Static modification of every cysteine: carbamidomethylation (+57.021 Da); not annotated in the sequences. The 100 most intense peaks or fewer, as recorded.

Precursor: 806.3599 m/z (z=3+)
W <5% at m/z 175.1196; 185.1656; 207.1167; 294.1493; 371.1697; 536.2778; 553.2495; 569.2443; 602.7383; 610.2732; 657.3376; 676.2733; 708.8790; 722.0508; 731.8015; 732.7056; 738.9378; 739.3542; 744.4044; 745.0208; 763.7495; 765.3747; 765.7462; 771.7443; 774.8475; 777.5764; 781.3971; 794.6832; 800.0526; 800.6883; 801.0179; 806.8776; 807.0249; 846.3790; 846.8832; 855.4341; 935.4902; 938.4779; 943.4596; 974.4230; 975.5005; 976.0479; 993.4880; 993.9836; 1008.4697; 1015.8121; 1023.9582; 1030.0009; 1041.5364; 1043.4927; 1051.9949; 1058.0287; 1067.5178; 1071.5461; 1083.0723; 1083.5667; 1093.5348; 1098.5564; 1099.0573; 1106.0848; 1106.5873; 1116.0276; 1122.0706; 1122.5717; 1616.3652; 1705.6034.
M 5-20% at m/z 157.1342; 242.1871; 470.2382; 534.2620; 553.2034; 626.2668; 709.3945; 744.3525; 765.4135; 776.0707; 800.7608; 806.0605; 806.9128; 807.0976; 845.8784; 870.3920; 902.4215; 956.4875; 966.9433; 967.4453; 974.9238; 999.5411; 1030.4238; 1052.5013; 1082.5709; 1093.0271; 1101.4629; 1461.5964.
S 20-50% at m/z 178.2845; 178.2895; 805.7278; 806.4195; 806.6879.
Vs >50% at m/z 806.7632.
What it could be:
#1 NGQAVGTNTIGSSEACMLGGM(ox)AM(ox)K (prob. 0.90)
PTMs: oxidation on M21 and oxidation on M23
Formula: C94H161N29O37S4
Matched intensity: 11%
Bonds covered: 10 of 23
Neutral mass: 2416.058 Da
Fragment assignments: 294.1493 = y2; 569.2443 = y5; 626.2668 = y6; 739.3542 = y7; 870.3920 = y8; 1030.4238 = y9; 1101.4629 = y10; 1461.5964 = y14; 974.4230 = y19++; 1023.9582 = y20++; 371.1697 = b4; 470.2382 = b5; 956.4875 = b10; 938.4779 = b10-H2O; 800.6883 = precursor-NH3+++; 801.0179 = precursor-NH3+++ M+1; 974.9238 = y19++ M+1

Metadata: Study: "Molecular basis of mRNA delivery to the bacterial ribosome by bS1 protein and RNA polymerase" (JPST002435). The sample was obtained from Escherichia coli. Experimental condition: fraction: peptide SEC fraction 8. The digestion used trypsin. Instrument used: Orbitrap Fusion Lumos. Fragmentation used: HCD.